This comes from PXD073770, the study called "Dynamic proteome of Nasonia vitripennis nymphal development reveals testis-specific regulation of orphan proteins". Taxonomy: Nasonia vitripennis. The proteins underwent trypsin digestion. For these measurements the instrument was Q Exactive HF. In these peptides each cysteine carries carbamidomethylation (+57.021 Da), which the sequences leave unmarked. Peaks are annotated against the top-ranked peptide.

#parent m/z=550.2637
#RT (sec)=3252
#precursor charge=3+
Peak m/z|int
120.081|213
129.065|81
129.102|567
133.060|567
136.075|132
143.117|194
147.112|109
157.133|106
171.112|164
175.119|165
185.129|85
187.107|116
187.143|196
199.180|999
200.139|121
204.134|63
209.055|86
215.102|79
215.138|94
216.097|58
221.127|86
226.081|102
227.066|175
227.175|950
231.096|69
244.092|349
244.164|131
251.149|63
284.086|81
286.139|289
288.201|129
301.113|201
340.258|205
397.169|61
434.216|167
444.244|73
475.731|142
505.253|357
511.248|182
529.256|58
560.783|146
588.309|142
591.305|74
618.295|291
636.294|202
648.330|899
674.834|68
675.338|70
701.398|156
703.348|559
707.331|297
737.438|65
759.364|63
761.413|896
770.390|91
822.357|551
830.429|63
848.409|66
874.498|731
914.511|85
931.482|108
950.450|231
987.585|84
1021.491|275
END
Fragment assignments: 703.348 [y13++], 822.357 [y7], 505.253 [y4], 244.092 [b2], 707.331 [y6], 618.295 [y11++], 286.139 [GID internal], 1021.491 [y9], 950.450 [y8], 636.294 [y5], 301.113 [b3], 511.248 [y9++], 227.066 [b2-NH3], 434.216 [y3], 175.119 [y1], 560.783 [y10++], 475.731 [y8++], 226.081 [b2-H2O], 284.086 [b3-NH3], 675.338 [y12++ 13C], 674.834 [y12++], 397.169 [b4-NH3], 216.097 [a2]
Best candidate: DQGIDVAKDAMAMQR
Confidence in the match: 99%
PTMs: none | Molecular formula: C66H113N21O24S2 | Monoisotopic mass: 1647.7709 Da | Bond coverage: 12 of 14 | Species: Nasonia vitripennis | Measured neutral mass: 1647.769 Da